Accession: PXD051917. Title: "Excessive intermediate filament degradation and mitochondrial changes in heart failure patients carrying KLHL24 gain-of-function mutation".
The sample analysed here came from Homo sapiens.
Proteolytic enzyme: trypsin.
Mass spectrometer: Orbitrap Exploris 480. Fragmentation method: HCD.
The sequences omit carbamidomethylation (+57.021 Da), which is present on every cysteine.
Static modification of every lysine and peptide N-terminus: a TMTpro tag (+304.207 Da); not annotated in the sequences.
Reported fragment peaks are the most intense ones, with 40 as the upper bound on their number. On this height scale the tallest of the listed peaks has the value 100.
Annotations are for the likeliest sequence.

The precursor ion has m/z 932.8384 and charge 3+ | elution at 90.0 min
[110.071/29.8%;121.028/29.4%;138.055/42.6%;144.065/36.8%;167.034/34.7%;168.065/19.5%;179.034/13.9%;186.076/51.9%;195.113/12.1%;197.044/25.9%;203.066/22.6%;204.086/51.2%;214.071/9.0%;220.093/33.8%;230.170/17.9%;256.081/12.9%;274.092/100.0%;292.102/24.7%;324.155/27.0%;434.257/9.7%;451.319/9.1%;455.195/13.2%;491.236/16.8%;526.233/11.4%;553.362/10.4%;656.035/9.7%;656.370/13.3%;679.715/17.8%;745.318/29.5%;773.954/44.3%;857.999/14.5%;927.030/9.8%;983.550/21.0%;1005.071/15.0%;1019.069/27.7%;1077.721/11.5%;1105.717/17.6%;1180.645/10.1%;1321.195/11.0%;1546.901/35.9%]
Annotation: y1 +K (451.319), b1 +E (434.257)
First choice: EVEELQGRPGAFPSETNLSK 60%